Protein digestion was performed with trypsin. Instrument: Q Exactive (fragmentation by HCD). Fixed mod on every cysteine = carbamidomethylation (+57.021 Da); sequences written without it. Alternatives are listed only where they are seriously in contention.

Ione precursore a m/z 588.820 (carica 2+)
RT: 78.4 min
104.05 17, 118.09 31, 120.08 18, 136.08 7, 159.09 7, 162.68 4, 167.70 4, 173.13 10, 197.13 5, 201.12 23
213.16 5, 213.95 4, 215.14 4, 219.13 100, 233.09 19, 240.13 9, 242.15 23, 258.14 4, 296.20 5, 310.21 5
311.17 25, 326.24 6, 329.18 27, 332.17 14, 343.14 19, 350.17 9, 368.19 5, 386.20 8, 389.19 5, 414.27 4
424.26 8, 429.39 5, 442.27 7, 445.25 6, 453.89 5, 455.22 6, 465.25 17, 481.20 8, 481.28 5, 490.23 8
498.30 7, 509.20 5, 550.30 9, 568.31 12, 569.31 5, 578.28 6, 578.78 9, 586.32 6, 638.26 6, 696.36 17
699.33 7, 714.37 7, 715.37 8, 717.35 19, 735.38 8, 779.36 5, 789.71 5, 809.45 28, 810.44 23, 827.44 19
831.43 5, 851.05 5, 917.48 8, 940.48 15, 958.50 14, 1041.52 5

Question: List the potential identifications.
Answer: {"GALSLQGSIMTV": "firm"}

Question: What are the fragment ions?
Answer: y1+ 118.09 | y2+ 219.13 | y3+ 350.17 | y7+ 735.38 | b3+ 242.15 | b4+ 329.18 | b5+ 442.27 | b8+ 714.37 | b10+ 958.50 | y2-H2O+ 201.12 | y3-H2O+ 332.17 | y4-H2O+ 445.25 | y7-H2O+ 717.35 | y8-NH3+ 831.43 | y9-H2O+ 917.48 | b4-H2O+ 311.17 | b5-H2O+ 424.26 | b8-H2O+ 696.36 | b9-H2O+ 809.45 | b10-H2O+ 940.48 | a5+ 414.27 | int(MT) 233.09 | int(GSI-H2O) 240.13 | int(GSI) 258.14 | int(SLQG) 386.20 | int(GSIM) 389.19 | imm. M 104.05

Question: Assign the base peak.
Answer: m/z 219.13 is identified as y2+, representing the last 2 residues (TV), charge 1+.

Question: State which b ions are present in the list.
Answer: b3, b4, b5, b8 and b10.